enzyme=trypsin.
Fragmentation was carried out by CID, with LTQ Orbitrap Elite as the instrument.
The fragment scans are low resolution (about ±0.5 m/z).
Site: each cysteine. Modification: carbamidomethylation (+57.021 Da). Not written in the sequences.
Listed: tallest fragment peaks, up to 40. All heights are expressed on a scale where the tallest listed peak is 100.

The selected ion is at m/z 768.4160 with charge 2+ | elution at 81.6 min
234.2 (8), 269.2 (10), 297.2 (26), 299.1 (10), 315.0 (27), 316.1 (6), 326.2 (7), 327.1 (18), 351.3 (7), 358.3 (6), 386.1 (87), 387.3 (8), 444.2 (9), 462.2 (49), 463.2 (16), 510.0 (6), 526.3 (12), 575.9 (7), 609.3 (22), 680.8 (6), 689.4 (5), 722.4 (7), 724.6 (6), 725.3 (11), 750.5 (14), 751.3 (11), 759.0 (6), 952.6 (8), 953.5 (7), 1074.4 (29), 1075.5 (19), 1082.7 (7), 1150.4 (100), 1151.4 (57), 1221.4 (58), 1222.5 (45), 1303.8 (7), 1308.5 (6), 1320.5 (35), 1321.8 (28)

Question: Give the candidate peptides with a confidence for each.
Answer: SKVAPTTELFPMSK
Reliability: 99%
Close rivals: none

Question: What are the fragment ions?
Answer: {"y(2)": 234.2, "b(3)-H2O": 297.2, "b(3)": 315.0, "a(4)": 358.3, "b(4)": 386.1, "b(4) isotope": 387.3, "y(4)-H2O": 444.2, "y(4)": 462.2, "y(4) isotope": 463.2, "y(10)++": 575.9, "y(5)": 609.3, "y(6)": 722.4, "y(13)++": 725.3, "b(10)": 1074.4, "b(10) isotope": 1075.5, "y(10)": 1150.4, "y(10) isotope": 1151.4, "y(11)": 1221.4, "y(11) isotope": 1222.5, "y(12)": 1320.5}

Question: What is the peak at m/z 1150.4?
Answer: At m/z 1150.4 the ion is y(10), which denotes the last 10 residues (PTTELFPMSK), charge 1+.

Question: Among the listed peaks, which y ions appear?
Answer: y2, y4, y5, y6, y10, y11, y12 and y13.